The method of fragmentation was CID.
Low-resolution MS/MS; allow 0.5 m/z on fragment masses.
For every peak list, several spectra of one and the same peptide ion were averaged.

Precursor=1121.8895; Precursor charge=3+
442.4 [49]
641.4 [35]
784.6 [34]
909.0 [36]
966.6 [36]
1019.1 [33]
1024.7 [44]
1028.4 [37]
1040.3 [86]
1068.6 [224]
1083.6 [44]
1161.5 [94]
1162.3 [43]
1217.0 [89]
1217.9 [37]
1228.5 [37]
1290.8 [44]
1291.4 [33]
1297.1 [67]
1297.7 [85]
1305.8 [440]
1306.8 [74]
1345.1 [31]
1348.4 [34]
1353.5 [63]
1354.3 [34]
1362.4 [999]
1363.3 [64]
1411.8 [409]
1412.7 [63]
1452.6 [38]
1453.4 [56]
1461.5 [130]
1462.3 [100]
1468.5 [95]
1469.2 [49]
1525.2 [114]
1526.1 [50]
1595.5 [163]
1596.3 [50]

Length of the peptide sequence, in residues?
It has 30 residues.

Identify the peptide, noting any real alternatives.
1. DAGANLVIC(cam)QWGFDDEANHLLLQNNLPAVR | 99%

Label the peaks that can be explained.
- y4, 442.4
- b7, 641.4
- y16++, 909.0
- y17++, 966.6
- y9, 1024.7
- y18++, 1040.3
- y19++, 1068.6
- y29+++, 1083.6
- y20++ or b21-H2O++, 1161.5
- y21-H2O++ or y21-NH3++, 1217.0
- b11, 1228.5
- b23++, 1291.4
- y22++, 1305.8
- b24++, 1348.4
- y23++, 1362.4
- y24++, 1411.8
- b26++, 1461.5
- y25++, 1468.5
- y26++, 1525.2
- b29++, 1595.5